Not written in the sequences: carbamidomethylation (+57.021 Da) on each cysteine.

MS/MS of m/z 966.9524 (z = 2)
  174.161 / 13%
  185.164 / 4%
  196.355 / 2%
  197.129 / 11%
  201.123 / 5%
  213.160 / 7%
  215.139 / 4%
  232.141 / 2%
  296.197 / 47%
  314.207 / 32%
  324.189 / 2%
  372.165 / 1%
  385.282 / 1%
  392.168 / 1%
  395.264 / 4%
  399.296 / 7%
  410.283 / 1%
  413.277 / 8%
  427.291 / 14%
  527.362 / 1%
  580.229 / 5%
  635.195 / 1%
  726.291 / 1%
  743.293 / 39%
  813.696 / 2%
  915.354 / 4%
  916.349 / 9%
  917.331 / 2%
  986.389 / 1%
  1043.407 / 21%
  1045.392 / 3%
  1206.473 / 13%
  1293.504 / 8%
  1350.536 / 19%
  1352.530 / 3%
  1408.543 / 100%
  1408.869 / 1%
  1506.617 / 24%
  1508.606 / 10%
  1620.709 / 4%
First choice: ITVLVGGSYGAGN(+0.98)YGMCGR
Certainty: confident
Modified residues: deamidation on N13
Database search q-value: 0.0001
Measured neutral mass: 1931.890 Da
Fragment assignments: int VL-CO at 185.164, b2-H2O+ at 197.129, int TV at 201.123, int VL at 213.160, b2+ at 215.139, y2+ at 232.141, b3-H2O+ at 296.197, b3+ at 314.207, y3+ at 392.168, a4+ at 399.296, int TVLV at 413.277, b4+ at 427.291, y5+ at 580.229, y6+ at 743.293, y8+ at 915.354, y9+ at 986.389, y10+ at 1043.407, y11+ at 1206.473, y12+ at 1293.504, y13+ at 1350.536, y15+ at 1506.617

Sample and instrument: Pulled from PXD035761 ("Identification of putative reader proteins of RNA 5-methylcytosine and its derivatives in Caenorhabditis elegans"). The biological source of the sample is Caenorhabditis elegans. The sample: material: whole worm lysate, RNA bait pulldown; time: gravid adult; medium: NGM plates with E. coli HB101. Proteolytic enzyme: trypsin. The mass spectrometer was Q Exactive. Where isotope peaks gave a fragment's charge, it was converted to its singly charged m/z.